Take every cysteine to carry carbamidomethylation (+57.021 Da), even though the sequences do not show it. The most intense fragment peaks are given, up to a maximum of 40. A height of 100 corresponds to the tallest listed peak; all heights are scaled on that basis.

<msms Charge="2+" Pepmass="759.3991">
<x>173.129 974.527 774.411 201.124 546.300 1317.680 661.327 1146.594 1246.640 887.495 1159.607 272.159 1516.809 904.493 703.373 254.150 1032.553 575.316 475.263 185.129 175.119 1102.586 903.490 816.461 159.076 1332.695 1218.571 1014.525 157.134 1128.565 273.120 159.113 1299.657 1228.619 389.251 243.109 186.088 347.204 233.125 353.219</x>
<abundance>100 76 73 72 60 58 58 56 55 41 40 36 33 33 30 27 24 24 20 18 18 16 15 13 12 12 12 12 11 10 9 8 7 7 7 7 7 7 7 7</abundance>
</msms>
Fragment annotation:
* 175.119 = y1
* 347.204 = y3
* 475.263 = y5
* 546.300 = y6
* 661.327 = y7
* 774.411 = y8
* 887.495 = y9
* 974.527 = y10
* 1102.586 = y11
* 1159.607 = y12
* 1246.640 = y13
* 1317.680 = y14
* 201.124 = b2
* 272.159 = b3
* 1228.619 = y13-H2O
* 1299.657 = y14-H2O
* 254.150 = b3-H2O
* 173.129 = a2
* 159.076 = internal AS
* 186.088 = internal GQ
* 273.120 = internal SGQ
Peptide matches:
#1 TVASGQSLLDAGATAR, 99%
Precursor error: -0.6 ppm
Share of listed intensity explained: 71%
Bonds covered: 12 of 15
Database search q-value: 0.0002
From protein: Transcriptional regulatory protein DevR (DosR) (devR6, A0ABY3ZCD7)
Organism: Streptomyces rimosus
Precursor neutral mass: 1516.784 Da
Order not fixed by the main ion series: T1-V2, G12-A13, T14-A15

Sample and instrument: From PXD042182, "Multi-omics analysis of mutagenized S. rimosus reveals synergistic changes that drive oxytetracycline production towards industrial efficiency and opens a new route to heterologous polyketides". The sample was taken from Streptomyces rimosus subsp. rimosus. The proteins underwent trypsin digestion. Tandem mass spectra were obtained on Q Exactive HF. Fragment peaks have been charge-reduced to 1+ wherever their charge could be determined.